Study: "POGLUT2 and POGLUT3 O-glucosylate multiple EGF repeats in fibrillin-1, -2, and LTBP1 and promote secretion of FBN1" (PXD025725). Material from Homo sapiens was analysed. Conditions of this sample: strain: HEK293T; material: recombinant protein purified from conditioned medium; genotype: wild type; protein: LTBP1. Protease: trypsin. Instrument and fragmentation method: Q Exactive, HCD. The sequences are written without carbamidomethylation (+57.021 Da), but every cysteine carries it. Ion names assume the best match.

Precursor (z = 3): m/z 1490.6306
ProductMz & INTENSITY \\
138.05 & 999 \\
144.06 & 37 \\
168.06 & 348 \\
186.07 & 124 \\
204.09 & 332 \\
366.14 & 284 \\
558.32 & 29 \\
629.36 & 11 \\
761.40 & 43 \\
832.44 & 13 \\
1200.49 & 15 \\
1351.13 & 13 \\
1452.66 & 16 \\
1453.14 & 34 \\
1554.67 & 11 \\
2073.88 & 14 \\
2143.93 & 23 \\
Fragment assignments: nothing assigned
Match: no confident match